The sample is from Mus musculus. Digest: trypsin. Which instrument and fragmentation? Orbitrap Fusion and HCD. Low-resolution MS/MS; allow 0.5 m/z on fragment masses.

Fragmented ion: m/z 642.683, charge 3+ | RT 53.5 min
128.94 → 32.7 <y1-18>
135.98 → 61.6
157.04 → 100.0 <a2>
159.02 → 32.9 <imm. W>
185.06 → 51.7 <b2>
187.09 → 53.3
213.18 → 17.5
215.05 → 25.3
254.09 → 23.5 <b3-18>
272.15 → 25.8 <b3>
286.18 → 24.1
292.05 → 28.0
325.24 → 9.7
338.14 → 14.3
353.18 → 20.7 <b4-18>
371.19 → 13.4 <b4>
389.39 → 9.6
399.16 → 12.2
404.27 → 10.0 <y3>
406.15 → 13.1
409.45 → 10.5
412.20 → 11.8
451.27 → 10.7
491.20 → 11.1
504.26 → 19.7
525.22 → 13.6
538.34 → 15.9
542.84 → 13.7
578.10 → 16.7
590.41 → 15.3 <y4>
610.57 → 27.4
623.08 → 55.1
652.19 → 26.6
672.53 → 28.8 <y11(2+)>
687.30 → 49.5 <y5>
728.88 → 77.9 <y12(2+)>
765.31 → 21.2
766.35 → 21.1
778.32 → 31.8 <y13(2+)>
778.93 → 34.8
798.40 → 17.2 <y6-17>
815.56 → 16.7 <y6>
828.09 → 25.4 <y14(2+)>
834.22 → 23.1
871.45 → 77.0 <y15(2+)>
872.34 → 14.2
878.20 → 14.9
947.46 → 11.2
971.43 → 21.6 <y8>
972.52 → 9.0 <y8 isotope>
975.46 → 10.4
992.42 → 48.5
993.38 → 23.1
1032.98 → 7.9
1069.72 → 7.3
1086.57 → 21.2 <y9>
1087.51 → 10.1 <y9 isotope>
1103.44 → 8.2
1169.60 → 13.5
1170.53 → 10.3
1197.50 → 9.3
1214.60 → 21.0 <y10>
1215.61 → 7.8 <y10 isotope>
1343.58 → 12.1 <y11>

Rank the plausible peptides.
1. ALSVVLEQDGVQPWKEK (confidence 0.99)

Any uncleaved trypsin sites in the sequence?
1, namely after K15.

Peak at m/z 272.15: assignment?
Ion: b3. m/z: 272.15. Corresponds to the first 3 residues (ALS), charge 1+.

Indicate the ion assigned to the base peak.
mz=157.04; ion=a2; description=the first 2 residues (AL), charge 1+, minus CO